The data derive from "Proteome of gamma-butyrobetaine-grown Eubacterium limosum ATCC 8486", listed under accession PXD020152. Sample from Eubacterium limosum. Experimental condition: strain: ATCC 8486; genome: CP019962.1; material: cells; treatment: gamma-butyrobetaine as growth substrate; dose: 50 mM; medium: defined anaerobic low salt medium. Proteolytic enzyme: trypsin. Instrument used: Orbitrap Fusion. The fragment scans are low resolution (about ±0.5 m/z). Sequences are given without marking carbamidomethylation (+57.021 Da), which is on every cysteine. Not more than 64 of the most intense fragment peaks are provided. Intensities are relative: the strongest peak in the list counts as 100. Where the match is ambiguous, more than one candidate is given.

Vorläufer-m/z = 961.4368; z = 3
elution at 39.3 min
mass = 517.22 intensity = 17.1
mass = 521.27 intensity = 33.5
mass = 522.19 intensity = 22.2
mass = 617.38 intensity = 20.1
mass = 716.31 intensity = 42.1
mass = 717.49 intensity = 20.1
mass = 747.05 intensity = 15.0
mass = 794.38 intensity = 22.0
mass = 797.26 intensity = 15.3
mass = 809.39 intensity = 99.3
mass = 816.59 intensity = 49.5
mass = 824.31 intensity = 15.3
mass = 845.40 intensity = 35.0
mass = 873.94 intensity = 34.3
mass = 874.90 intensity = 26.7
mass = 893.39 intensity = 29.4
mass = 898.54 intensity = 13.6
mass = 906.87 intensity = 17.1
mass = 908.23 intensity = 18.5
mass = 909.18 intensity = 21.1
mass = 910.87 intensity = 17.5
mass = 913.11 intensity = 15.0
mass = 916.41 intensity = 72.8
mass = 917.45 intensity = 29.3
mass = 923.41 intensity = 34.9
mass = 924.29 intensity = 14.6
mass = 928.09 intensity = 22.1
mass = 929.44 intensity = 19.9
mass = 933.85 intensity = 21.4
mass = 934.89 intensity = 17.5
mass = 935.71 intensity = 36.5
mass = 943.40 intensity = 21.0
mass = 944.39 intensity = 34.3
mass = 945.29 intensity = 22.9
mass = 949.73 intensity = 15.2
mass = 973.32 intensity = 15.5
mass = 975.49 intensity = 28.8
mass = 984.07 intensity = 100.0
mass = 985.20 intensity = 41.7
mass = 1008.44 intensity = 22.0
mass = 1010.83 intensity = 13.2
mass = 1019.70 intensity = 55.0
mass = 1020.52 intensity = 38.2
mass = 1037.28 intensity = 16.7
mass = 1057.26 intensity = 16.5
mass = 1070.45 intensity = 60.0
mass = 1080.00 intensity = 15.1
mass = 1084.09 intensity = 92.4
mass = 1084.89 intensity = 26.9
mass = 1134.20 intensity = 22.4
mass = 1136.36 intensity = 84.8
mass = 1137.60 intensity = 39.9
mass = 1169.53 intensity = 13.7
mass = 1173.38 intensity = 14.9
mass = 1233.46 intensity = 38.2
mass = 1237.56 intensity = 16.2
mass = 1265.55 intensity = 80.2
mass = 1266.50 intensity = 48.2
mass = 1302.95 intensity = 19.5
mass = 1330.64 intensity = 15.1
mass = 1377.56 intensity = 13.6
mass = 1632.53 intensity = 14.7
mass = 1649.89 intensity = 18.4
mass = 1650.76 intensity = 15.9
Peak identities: y4+ 521.27; y6+ 794.38; y7+ 923.41; y8+ 1070.45; y9+ 1233.46; y13++ 809.39; y14++ 873.94; y16++ 984.07; y17++ 1019.70; y18++ 1084.09; y23++ 1377.56; b7+ 716.31; b8+ 845.40; b9+ 916.41; b10+ 973.32; b12+ 1265.55; b17++ 906.87; b23++ 1302.95; b16-H2O++ 816.59; y9++ or b6+ 617.38; b7+ M+1 717.49; b9+ M+1 917.45; y7+ M+1 924.29; b12+ M+1 1266.50
Ranking: {"AGFEVLVEAGYEPESAYFECINEMK": 0.99}
Monoisotopic mass: 2881.2826 Da
Error: +2.1 ppm
Observed mass: 2881.289 Da